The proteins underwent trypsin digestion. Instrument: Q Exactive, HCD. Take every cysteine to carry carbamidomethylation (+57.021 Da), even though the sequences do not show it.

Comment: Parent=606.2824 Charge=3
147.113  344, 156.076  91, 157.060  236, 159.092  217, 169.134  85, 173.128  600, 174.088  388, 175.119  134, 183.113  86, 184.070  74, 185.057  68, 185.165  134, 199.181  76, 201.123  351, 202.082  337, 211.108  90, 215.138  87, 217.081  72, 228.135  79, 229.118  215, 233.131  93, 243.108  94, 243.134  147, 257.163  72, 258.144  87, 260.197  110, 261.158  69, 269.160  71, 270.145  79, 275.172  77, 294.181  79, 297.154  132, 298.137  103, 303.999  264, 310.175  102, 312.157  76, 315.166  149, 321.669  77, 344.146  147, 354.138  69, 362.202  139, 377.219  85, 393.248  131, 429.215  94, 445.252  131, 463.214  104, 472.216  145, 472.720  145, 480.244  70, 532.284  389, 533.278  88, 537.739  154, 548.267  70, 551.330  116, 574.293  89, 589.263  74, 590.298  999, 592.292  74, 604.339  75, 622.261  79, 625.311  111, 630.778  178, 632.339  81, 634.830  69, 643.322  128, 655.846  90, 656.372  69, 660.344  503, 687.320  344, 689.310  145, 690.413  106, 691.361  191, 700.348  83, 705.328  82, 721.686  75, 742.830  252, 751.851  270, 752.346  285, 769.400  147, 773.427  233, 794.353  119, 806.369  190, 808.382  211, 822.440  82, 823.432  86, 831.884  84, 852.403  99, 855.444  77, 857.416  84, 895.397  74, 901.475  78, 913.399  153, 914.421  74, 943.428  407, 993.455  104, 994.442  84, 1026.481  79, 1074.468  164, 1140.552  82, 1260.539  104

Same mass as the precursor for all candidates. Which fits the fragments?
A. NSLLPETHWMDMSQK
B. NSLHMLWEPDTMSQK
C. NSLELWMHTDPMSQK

Answer: C

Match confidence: 99%
Fragment matches: 147.113 [y1]; 159.092 [W immonium]; 174.088 [a2]; 184.070 [b2-H2O]; 185.057 [b2-NH3]; 202.082 [b2]; 257.163 [y2-H2O]; 258.144 [y2-NH3]; 275.172 [y2]; 297.154 [b3-H2O]; 298.137 [b3-NH3]; 315.166 [b3]; 354.138 [int HTD]; 362.202 [y3]; 429.215 [int ELW]; 463.214 [y8-H2O^2+]; 472.216 [y8^2+]; 472.720 [y8^2+ isotope]; 537.739 [y9^2+]; 590.298 [y5]; 622.261 [y10-NH3^2+]; 630.778 [y10^2+]; 687.320 [y11^2+]; 705.328 [y6]; 742.830 [y12-H2O^2+]; 806.369 [y7]; 808.382 [y13^2+]; 943.428 [y8]; 993.455 [b8-H2O]; 994.442 [b8-NH3]; 1074.468 [y9]; 1260.539 [y10]